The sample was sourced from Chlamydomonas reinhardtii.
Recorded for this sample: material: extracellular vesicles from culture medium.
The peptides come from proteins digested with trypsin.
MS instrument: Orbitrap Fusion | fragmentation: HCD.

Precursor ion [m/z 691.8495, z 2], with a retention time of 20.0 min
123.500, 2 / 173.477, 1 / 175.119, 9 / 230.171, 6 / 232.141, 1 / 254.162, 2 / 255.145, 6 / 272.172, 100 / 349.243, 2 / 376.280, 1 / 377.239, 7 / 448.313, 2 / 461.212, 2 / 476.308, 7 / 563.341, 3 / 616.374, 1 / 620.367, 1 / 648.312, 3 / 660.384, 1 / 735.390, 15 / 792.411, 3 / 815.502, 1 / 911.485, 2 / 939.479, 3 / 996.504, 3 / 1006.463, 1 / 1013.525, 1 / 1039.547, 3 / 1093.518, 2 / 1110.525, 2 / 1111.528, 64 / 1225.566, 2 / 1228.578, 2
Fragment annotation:
- y1, 175.12
- tag ion, 230.17
- y2-H2O, 254.16
- y2-NH3, 255.15
- y2, 272.17
- a1, 349.24
- b1, 377.24
- a2, 448.31
- b2, 476.31
- b3, 563.34
- b4, 620.37
- y6, 648.31
- b5, 735.39
- b6, 792.41
- a7, 911.49
- b7, 939.48
- b8, 996.50
- y10, 1006.46
- b9-H2O, 1093.52
- b9, 1111.53
Sequence: (tmt)-FVSGDGFGDPR, 0.99
Modified residues: a TMT 6/10/11-plex tag on the N-terminus
Formula: C59[13C]4H92N15[15N]O19
Monoisotopic mass: 1381.6829 Da
Error: +1.1 ppm
Explained intensity: 92%
Bonds covered: 10 of 10
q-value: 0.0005
From protein: Protein kinase domain-containing protein (CHLRE_13g566450v5, A0A2K3CZC6)
Neutral mass: 1381.684 Da
Stretches of unproven order: none